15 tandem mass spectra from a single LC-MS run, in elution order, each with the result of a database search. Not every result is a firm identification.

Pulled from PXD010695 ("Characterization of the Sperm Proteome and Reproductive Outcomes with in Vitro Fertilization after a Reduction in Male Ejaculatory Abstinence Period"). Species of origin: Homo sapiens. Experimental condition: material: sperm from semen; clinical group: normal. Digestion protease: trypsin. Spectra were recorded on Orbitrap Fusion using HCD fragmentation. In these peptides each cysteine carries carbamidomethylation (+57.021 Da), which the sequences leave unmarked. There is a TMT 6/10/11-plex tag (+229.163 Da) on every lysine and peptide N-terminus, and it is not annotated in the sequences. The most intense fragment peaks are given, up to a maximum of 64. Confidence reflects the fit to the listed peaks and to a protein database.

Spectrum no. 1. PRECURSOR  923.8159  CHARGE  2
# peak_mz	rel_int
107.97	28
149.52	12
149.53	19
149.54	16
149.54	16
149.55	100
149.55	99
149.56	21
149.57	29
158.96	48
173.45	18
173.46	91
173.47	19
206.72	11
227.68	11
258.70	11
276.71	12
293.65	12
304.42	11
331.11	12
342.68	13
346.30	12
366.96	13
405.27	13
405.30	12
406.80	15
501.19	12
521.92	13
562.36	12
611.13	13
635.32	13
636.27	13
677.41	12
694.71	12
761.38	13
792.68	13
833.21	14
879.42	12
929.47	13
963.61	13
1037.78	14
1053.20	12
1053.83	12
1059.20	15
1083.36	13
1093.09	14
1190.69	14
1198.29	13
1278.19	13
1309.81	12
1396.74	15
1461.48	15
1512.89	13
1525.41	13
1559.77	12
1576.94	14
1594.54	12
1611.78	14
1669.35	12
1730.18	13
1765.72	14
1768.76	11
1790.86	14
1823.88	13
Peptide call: no confident match

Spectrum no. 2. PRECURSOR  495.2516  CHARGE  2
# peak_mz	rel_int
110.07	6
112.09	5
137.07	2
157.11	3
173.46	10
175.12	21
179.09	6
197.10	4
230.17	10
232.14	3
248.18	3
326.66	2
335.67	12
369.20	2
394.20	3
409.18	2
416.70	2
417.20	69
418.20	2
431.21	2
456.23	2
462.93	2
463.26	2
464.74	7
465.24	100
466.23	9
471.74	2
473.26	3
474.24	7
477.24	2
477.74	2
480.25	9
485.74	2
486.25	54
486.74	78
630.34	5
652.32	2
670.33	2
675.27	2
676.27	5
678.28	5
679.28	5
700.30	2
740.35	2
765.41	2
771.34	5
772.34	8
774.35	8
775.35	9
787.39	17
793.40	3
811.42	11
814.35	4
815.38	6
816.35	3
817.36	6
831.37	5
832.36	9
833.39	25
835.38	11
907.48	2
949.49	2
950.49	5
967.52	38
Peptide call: no reliable match

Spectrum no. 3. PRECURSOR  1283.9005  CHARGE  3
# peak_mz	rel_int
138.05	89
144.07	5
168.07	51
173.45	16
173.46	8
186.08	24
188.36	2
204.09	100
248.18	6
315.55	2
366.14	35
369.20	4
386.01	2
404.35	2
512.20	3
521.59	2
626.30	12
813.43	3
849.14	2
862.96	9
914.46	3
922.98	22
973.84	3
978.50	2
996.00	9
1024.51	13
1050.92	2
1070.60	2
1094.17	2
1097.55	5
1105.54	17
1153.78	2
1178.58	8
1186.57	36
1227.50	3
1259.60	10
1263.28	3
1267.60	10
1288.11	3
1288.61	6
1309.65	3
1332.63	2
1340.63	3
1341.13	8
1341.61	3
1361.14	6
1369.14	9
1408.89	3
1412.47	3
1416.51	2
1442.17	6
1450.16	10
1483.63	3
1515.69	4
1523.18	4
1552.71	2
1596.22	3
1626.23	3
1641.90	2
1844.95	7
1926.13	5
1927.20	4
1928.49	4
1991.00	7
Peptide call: no peptide assigned

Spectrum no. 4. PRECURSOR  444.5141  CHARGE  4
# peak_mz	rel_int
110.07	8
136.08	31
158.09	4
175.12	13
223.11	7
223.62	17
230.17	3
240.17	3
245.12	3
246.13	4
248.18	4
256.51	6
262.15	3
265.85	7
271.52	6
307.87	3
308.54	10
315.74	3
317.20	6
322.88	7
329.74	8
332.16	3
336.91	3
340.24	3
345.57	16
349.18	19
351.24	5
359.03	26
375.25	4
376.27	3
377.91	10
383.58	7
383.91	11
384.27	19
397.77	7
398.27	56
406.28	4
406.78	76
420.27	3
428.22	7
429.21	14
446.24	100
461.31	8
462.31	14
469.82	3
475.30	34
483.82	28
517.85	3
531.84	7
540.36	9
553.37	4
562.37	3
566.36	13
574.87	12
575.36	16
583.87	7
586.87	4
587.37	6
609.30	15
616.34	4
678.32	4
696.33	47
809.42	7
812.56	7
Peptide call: no peptide assigned

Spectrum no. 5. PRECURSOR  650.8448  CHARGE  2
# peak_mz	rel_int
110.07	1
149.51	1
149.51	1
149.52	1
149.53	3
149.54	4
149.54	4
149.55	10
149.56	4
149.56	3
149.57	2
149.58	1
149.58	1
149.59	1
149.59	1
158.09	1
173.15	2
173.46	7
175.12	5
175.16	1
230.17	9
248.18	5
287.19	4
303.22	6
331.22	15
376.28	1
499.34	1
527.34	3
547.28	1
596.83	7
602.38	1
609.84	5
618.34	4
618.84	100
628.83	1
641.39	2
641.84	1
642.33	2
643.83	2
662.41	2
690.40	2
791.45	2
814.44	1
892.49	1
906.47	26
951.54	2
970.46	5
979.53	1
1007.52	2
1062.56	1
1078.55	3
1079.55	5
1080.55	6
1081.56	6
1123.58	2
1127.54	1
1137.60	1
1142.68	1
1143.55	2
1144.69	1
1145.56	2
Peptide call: TPVYTTSM[+15.9949]R
Probability: 0.85
Calculated monoisotopic mass: 1299.6696 Da; Order taken from the database: P2-V3
Interpreted peaks:
158.09,y1-NH3
175.12,y1
230.17,tag ion
303.22,a1
331.22,b1
499.34,a3
527.34,b3
547.28,y5-CH4SO
618.84,parent-CH4SO 2+
641.84,parent-H2O 2+
642.33,parent-H2O 2+ 13C
662.41,a4
690.40,b4
791.45,b5
892.49,b6
906.47,y8-CH4SO
951.54,a7
970.46,y8
979.53,b7
1062.56,b8-CH4SO

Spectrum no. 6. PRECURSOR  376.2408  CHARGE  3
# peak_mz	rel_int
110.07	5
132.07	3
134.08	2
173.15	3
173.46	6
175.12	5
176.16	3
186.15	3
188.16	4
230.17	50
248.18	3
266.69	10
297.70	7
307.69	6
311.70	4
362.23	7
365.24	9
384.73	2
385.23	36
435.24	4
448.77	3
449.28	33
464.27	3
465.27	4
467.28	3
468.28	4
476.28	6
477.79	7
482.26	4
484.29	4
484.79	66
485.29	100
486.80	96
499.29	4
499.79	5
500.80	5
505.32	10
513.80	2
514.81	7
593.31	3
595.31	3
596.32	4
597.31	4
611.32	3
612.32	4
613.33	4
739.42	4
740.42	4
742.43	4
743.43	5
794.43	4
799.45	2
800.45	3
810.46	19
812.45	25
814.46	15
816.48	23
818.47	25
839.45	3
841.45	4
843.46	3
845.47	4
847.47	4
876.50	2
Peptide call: unassigned

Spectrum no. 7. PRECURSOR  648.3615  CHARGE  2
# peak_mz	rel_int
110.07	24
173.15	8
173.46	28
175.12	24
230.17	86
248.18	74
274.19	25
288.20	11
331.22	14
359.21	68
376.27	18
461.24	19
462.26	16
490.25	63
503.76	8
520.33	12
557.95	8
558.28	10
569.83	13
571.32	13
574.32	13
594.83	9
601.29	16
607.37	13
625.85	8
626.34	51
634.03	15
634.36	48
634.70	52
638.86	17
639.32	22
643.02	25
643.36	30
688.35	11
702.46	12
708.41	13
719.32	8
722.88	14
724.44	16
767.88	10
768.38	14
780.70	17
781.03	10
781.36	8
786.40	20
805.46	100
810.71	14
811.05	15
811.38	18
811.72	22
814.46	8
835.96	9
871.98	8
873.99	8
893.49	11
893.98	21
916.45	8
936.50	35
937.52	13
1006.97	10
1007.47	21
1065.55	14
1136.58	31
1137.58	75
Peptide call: not identified

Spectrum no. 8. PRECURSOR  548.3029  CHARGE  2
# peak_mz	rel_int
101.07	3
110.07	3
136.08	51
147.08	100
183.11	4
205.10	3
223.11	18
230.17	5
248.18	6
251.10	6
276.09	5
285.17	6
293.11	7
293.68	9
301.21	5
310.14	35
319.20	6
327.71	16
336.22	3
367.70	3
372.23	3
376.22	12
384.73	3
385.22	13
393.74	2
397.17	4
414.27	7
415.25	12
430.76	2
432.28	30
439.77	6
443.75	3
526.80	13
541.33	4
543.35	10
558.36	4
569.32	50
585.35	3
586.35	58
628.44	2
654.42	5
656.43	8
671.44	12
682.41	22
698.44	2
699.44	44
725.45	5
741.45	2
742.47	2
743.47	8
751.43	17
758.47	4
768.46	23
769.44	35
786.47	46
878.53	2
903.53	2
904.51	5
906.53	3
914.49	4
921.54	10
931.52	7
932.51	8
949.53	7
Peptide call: none found

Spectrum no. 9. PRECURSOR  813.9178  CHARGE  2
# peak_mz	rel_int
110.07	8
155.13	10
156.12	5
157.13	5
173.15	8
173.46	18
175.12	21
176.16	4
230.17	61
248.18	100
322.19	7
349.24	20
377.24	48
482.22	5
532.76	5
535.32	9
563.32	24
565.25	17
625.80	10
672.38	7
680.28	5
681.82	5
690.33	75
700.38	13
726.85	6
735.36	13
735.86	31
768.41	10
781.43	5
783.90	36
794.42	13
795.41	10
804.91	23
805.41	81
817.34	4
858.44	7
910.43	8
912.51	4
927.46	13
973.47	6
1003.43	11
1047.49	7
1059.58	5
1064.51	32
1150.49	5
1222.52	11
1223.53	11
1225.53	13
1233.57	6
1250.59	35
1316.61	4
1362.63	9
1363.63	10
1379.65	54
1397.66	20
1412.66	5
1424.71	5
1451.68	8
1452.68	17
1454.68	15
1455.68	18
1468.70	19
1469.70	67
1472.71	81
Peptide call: no confident match

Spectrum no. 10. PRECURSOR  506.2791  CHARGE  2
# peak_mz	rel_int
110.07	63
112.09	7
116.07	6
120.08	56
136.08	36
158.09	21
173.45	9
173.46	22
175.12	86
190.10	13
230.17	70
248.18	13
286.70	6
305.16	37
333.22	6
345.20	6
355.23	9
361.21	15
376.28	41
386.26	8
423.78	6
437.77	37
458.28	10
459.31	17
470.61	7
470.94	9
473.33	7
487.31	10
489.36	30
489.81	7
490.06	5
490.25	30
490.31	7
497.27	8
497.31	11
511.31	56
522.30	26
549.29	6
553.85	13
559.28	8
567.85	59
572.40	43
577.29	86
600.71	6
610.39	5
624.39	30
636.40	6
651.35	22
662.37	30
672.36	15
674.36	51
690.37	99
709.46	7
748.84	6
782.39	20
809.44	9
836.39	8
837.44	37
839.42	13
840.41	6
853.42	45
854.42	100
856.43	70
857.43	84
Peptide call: no confident match

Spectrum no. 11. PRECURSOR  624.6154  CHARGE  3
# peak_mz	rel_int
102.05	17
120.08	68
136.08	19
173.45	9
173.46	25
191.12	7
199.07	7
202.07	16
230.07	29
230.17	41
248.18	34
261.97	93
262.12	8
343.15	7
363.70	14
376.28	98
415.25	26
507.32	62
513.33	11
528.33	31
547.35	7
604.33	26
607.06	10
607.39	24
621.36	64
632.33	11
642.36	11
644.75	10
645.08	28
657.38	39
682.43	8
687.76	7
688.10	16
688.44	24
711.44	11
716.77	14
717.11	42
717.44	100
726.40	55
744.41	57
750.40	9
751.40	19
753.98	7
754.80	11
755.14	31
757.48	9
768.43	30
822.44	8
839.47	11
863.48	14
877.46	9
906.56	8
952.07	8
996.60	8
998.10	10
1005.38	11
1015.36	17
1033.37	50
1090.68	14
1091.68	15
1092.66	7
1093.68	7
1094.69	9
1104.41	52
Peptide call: none found

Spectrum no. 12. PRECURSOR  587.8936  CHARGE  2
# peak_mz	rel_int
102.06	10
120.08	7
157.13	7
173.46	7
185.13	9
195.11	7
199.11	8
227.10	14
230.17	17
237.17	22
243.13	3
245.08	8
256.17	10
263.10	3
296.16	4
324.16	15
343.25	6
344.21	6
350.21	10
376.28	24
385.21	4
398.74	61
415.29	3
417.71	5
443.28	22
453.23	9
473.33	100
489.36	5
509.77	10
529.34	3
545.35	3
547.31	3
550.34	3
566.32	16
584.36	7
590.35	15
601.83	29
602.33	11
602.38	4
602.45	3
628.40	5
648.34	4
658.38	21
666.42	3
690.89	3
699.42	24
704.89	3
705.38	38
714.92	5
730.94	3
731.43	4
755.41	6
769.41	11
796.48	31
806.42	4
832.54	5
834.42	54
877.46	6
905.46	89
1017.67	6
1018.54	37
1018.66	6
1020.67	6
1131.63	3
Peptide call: unknown

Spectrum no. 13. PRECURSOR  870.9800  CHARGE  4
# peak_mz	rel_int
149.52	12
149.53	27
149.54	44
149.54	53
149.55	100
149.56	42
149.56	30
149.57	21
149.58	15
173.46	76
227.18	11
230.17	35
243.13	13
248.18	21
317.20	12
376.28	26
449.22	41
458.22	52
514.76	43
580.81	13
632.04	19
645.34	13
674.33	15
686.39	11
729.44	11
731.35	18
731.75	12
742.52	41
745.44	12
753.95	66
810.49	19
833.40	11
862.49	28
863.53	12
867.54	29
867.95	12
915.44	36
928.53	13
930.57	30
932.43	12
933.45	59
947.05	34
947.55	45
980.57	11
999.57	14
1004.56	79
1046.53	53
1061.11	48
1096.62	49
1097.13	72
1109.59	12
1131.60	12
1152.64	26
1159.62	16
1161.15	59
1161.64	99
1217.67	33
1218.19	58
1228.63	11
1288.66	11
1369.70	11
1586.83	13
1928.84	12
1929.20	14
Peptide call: no reliable match

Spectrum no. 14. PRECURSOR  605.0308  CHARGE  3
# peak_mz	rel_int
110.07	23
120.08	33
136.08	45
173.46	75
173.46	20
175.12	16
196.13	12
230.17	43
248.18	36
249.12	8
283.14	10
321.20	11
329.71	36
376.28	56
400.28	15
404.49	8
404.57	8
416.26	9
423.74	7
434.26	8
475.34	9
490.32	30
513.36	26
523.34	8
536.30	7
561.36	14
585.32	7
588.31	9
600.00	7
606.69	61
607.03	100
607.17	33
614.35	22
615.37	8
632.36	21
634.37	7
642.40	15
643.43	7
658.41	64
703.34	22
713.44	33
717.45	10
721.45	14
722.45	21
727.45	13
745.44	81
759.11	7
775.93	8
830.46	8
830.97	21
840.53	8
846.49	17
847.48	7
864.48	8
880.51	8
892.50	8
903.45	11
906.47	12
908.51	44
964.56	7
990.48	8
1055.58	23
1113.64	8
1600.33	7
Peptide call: no reliable match

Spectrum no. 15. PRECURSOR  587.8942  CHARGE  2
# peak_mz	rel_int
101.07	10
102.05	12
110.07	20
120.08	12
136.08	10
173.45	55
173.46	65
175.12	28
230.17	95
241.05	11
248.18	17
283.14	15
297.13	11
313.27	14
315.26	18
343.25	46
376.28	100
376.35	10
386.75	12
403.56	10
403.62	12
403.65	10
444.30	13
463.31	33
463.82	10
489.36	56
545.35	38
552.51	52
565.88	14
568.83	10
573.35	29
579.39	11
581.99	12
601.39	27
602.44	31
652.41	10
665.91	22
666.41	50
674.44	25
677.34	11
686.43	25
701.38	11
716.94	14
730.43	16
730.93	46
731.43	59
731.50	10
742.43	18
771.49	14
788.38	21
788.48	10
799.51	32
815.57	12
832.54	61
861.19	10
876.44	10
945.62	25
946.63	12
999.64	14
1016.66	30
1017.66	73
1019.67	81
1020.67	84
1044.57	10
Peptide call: unknown